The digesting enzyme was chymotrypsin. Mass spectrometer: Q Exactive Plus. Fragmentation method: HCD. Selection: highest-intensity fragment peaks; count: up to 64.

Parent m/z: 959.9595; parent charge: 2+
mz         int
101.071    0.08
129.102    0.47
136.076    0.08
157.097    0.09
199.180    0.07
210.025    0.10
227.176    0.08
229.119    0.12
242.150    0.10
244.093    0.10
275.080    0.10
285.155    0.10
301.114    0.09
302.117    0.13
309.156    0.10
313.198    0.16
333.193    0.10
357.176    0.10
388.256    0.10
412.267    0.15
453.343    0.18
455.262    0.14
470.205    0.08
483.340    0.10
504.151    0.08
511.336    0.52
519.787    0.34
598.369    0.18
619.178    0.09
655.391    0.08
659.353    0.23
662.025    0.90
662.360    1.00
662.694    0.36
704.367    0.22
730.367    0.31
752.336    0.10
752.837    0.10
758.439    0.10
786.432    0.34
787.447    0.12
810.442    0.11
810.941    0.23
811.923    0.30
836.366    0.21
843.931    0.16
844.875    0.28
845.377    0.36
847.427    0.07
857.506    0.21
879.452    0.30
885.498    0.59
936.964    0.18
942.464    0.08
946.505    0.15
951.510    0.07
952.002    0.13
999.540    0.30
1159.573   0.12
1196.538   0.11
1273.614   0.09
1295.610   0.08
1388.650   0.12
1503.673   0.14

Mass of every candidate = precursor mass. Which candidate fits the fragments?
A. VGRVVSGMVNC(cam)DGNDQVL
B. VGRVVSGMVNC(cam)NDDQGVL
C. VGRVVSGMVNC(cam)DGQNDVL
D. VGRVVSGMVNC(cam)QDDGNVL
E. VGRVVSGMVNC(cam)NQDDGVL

Option B: VGRVVSGMVNC(cam)NDDQGVL.

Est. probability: 99%
Annotated peaks:
157.097	b2
313.198	b3
412.267	b4
511.336	b5
598.369	b6
655.391	b7
786.432	b8
885.498	b9
999.540	b10
1159.573	b11
1273.614	b12
1388.650	b13
1503.673	b14
752.336	b14^2
844.875	b16^2
836.366	b16-NH3^2
129.102	a2
483.340	a5
758.439	a8
857.506	a9
285.155	int(QGV)
301.114	int(DQG)
504.151	int(NC(cam)ND)
101.071	Q immonium
752.837	b14^2 13C
845.377	b16^2 13C